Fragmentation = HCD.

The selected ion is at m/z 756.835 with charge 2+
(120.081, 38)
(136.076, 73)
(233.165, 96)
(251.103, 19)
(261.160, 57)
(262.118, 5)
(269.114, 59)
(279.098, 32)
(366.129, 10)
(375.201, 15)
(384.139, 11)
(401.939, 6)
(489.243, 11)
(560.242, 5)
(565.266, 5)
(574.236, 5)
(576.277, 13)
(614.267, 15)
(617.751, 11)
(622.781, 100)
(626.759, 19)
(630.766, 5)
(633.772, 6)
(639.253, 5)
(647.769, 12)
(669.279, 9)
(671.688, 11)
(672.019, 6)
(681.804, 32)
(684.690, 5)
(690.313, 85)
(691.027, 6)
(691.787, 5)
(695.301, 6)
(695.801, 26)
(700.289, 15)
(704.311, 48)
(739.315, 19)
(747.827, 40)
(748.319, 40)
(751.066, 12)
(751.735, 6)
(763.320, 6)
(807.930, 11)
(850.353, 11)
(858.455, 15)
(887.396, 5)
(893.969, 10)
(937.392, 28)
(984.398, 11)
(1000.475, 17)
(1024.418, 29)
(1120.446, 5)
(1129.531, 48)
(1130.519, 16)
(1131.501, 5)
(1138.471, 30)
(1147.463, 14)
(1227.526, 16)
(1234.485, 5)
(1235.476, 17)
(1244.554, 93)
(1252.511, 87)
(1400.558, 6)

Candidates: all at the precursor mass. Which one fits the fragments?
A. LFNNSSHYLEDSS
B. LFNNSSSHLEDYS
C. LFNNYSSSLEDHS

Which one? B, LFNNSSSHLEDYS. Matches (b and y ions) = 12 for A, 21 for B and 9 for C.

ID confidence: near certain, 99%
Peak annotations:
622.781 → b11++
233.165 → a2
1244.554 → b11
1252.511 → y11
136.076 → immonium Y
269.114 → y2
261.160 → b2
704.311 → b12++
1129.531 → b10
747.827 → prec-H2O++
748.319 → prec-NH3++
120.081 → immonium F
279.098 → int. DY
1138.471 → y10
1024.418 → y9
937.392 → y8
695.801 → b12-NH3++
626.759 → y11++
251.103 → y2-H2O
1235.476 → y11-NH3
1000.475 → b9
1227.526 → b11-NH3
375.201 → b3
700.289 → y12++
614.267 → b11-NH3++
576.277 → b5
617.751 → y11-H2O++
489.243 → b4
850.353 → y7
384.139 → y3
366.129 → y3-H2O
763.320 → y6
695.301 → b12-H2O++
1120.446 → y10-H2O
262.118 → int. FN
691.787 → y12-NH3++
565.266 → b10++
1234.485 → y11-H2O
887.396 → b8